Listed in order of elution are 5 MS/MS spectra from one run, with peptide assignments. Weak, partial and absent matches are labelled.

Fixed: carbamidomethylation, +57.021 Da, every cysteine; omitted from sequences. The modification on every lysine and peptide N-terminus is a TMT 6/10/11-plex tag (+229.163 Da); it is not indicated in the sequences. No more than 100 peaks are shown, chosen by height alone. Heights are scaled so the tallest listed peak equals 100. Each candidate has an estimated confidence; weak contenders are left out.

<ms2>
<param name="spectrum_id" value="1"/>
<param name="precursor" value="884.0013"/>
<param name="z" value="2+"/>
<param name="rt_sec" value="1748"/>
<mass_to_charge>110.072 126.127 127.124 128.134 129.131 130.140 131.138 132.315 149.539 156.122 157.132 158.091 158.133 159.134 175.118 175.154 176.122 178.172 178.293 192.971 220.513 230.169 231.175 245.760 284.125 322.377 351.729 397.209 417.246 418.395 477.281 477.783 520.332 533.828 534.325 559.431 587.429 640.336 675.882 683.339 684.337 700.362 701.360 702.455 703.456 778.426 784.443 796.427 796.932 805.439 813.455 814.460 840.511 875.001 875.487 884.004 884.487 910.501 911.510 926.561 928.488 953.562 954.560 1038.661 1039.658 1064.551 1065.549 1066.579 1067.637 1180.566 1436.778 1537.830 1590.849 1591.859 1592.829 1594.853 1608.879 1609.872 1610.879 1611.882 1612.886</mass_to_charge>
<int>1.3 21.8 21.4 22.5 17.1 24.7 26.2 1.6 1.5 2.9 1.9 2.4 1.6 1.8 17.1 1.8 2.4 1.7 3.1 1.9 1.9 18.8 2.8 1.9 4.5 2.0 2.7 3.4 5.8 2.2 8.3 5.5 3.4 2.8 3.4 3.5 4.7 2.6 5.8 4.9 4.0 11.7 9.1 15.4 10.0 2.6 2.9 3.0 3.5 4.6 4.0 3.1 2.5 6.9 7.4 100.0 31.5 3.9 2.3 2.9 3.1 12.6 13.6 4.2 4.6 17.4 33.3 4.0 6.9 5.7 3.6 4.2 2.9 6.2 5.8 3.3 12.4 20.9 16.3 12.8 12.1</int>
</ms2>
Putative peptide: KDHNIPGELER via the M+1 peak (0.99)
Assignments: 1065.549 = y9 iso1, 131.138 = reporter ion, 130.140 = reporter ion, 128.134 = reporter ion, 126.127 = reporter ion, 127.124 = reporter ion, 230.169 = tag ion, 1064.551 = y9, 129.131 = reporter ion, 175.118 = y1, 702.455 = b2, 954.560 = b4 iso1, 953.562 = b4, 700.362 = y6, 703.456 = b2 iso1, 701.360 = y6 iso1, 875.001 = parent-NH3²⁺, 1591.859 = b10, 417.246 = y3, 683.339 = y6-NH3, 587.429 = b1, 284.125 = internal PGE, 684.337 = y6-NH3 iso1, 813.455 = y7, 559.431 = a1, 534.325 = b5²⁺ iso1, 397.209 = internal IPGE, 814.460 = y7 iso1, 796.427 = y7-NH3, 533.828 = b5²⁺, 231.175 = tag ion iso1, 158.091 = y1-NH3, 176.122 = y1 iso1, 110.072 = imm(H)

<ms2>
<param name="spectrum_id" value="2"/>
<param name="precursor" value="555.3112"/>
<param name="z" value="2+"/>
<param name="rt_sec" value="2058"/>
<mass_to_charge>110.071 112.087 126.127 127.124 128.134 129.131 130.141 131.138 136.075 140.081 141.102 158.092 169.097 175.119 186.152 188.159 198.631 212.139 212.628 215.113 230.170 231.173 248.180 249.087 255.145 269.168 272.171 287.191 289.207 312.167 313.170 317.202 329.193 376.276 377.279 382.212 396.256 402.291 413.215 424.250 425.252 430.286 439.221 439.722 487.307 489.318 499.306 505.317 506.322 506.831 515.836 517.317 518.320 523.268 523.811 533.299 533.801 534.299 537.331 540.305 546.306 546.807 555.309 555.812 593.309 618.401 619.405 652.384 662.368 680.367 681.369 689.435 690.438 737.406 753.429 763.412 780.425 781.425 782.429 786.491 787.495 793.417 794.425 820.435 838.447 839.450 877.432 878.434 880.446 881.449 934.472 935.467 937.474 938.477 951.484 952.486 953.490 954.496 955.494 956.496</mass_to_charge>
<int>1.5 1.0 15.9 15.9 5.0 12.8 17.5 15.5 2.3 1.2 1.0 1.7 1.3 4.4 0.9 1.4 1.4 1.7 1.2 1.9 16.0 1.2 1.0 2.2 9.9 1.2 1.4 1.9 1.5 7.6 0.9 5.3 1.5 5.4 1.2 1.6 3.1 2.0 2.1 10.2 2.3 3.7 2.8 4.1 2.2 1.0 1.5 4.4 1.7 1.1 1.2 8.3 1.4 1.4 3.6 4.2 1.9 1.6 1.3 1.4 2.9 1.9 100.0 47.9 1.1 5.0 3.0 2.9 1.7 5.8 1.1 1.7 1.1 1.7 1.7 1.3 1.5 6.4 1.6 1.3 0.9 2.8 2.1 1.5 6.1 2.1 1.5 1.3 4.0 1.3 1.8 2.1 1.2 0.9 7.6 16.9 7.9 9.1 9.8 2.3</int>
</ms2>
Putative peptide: SISYTGPR (0.99)
Assignments: 555.309 = parent²⁺, 555.812 = parent²⁺ iso1, 130.141 = reporter ion, 230.170 = tag ion, 126.127 = reporter ion, 127.124 = reporter ion, 131.138 = reporter ion, 129.131 = reporter ion, 255.145 = y2-NH3, 517.317 = b3, 312.167 = y3-NH3, 781.425 = b5, 838.447 = b6, 317.202 = b1, 128.134 = reporter ion, 175.119 = y1, 430.286 = b2, 546.306 = parent-H2O²⁺, 793.417 = y7, 136.075 = imm(Y), 839.450 = b6 iso1, 413.215 = y4-NH3, 794.425 = y7 iso1, 402.291 = a2, 546.807 = parent-H2O²⁺ iso1, 158.092 = y1-NH3, 662.368 = b4-H2O, 753.429 = a5, 782.429 = b5 iso1, 289.207 = a1, 499.306 = b3-H2O, 820.435 = b6-H2O, 329.193 = y3, 272.171 = y2, 518.320 = b3 iso1, 763.412 = b5-H2O, 231.173 = tag ion iso1, 593.309 = y5, 489.318 = a3, 112.087 = imm(R-NH3), 313.170 = y3-NH3 iso1

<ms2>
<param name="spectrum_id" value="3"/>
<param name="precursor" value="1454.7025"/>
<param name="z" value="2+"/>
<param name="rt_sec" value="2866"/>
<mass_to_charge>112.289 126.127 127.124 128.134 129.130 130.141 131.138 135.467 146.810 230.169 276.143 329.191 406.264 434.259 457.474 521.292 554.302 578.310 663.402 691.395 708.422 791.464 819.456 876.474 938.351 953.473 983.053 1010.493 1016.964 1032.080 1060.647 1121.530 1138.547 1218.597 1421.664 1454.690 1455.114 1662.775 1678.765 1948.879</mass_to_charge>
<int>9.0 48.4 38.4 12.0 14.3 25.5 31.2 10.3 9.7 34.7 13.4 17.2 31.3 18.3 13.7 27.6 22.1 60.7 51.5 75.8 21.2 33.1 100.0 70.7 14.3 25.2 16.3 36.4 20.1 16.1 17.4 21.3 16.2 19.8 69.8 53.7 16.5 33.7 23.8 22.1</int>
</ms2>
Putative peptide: GFSGLQGPP[+15.9949]GSP[+15.9949]GSPGEQGPSGASGPAGPR (0.30)
Assignments: 819.456 = b6, 691.395 = b5, 876.474 = b7, 1421.664 = y16, 578.310 = b4, 1454.690 = parent²⁺, 663.402 = a5, 126.127 = reporter ion, 127.124 = reporter ion, 1010.493 = y12, 230.169 = tag ion, 406.264 = a2, 131.138 = reporter ion, 521.292 = b3, 130.141 = reporter ion, 953.473 = y11, 1678.765 = y19, 554.302 = y6, 1121.530 = y13-NH3, 1016.964 = y23²⁺, 434.259 = b2, 329.191 = y3, 1138.547 = y13, 129.130 = reporter ion, 128.134 = reporter ion

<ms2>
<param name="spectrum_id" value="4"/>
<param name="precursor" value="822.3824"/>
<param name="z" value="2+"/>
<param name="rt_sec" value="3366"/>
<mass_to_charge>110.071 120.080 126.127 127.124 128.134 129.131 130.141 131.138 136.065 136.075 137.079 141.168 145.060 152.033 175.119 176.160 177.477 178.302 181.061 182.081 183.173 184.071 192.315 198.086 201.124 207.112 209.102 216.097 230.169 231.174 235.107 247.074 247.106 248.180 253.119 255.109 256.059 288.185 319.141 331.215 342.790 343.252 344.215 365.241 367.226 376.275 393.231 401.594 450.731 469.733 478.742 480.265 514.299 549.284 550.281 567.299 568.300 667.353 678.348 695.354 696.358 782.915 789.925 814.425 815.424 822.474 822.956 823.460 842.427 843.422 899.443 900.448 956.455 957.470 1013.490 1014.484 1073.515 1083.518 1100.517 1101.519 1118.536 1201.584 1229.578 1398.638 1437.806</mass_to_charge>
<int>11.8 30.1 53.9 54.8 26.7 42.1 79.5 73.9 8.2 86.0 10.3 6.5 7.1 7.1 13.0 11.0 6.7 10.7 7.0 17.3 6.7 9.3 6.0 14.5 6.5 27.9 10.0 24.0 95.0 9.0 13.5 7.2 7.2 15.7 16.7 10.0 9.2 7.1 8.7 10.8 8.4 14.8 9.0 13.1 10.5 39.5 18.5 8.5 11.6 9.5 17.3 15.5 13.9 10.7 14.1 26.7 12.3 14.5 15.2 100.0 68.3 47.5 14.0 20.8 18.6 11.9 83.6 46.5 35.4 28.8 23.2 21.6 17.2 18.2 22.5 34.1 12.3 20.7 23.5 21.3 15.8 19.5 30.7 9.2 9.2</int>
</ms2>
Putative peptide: YSSQFGGGSQYAY (0.99)
Assignments: 695.354 = b4, 230.169 = tag ion, 136.075 = imm(Y), 130.141 = reporter ion, 131.138 = reporter ion, 696.358 = b4 iso1, 127.124 = reporter ion, 126.127 = reporter ion, 129.131 = reporter ion, 842.427 = b5, 120.080 = imm(F), 128.134 = reporter ion, 567.299 = b3, 1100.517 = b9, 899.443 = b6, 1013.490 = b8, 900.448 = b6 iso1, 1101.519 = b9 iso1, 814.425 = a5, 815.424 = a5 iso1, 393.231 = b1, 182.081 = y1, 956.455 = b7, 253.119 = y2, 480.265 = b2, 235.107 = y2-H2O, 365.241 = a1, 568.300 = b3 iso1, 549.284 = b3-H2O, 137.079 = imm(Y) iso1, 231.174 = tag ion iso1, 319.141 = internal FGGG

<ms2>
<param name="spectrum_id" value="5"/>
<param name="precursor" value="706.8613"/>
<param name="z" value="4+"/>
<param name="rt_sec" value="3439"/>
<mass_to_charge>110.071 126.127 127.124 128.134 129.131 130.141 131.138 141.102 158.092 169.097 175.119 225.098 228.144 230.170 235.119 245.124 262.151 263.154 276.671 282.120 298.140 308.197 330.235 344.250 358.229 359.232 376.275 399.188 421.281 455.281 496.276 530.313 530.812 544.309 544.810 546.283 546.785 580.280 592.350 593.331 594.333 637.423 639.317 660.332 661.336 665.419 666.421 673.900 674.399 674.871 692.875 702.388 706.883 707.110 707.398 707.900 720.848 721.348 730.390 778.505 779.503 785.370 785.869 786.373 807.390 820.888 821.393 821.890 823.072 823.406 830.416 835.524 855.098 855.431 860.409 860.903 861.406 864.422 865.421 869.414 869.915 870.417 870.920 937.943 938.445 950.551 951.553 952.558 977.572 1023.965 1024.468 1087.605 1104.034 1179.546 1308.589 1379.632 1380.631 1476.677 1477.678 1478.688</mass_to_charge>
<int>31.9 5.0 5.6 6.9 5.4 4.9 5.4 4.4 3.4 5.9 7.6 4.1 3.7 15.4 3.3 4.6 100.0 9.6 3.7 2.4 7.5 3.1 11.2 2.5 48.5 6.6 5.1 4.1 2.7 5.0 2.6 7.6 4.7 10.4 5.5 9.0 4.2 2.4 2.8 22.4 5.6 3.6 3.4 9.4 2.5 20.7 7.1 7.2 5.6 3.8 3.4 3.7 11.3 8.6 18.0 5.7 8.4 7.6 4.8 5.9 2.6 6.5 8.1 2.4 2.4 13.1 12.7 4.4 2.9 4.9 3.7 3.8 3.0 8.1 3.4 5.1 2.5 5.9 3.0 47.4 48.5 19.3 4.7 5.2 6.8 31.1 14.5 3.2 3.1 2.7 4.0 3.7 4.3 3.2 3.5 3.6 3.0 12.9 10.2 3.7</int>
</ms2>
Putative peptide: QPPLLGDHPAEYGEGR[+14.0157]GFPSVDSR (0.85)
Assignments: 262.151 = y2, 358.229 = b1, 869.915 = y16²⁺ iso1, 869.414 = y16²⁺, 110.071 = imm(H), 950.551 = b7, 593.331 = internal PPLLGD, 665.419 = b4, 870.417 = y16²⁺ iso2, 230.170 = tag ion, 951.553 = b7 iso1, 820.888 = y15²⁺, 821.393 = y15²⁺ iso1, 330.235 = a1, 544.309 = b8²⁺, 263.154 = y2 iso1, 660.332 = y6, 546.283 = y10²⁺, 720.848 = y13²⁺, 855.431 = b22³⁺ iso1, 785.869 = y14²⁺ iso1, 721.348 = y13²⁺ iso1, 175.119 = y1, 298.140 = internal PAE, 666.421 = b4 iso1, 128.134 = reporter ion, 938.445 = y17²⁺ iso1, 359.232 = b1 iso1, 785.370 = y14²⁺, 169.097 = internal PA, 864.422 = y8, 778.505 = b5, 127.124 = reporter ion, 594.333 = internal PPLLGD iso1, 544.810 = b8²⁺ iso1, 129.131 = reporter ion, 131.138 = reporter ion, 937.943 = y17²⁺, 860.903 = y16-NH3²⁺, 455.281 = b2, 126.127 = reporter ion, 130.141 = reporter ion, 823.406 = y23³⁺ iso1, 870.920 = y16²⁺ iso3, 245.124 = y2-NH3, 141.102 = internal PA-CO, 821.890 = y15²⁺ iso2, 546.785 = y10²⁺ iso1, 399.188 = internal PSVD, 1024.468 = y19²⁺ iso1, 835.524 = b6, 228.144 = internal GR[+14.0157], 1087.605 = b8, 637.423 = a4, 692.875 = b11²⁺, 158.092 = y1-NH3, 860.409 = y16-H2O²⁺, 639.317 = y12²⁺, 235.119 = internal HP, 952.558 = b7 iso2, 308.197 = internal PPL, 865.421 = y8 iso1, 855.098 = b22³⁺, 823.072 = y23³⁺, 1023.965 = y19²⁺, 421.281 = internal PPLL, 496.276 = internal PLLGD, 779.503 = b5 iso1, 861.406 = y16-NH3²⁺ iso1, 661.336 = y6 iso1, 786.373 = y14²⁺ iso2

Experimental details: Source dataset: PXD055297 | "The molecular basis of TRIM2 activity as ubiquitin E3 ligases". The study covers Homo sapiens and Mus musculus. Lysis, reduction/alkylation, SP3 trypsin digestion, TMT isobaric labelling, pooling, offline high pH reversed-phase fractionation; nanoLC C18 with DDA on Orbitrap Fusion Lumos, positive mode. Sample conditions: method: TMT isobaric labelling, high pH reversed-phase fractionation, nanoLC-MS/MS DDA; fraction: fraction 10. Digestion enzyme: trypsin. Which fragmentation method? HCD.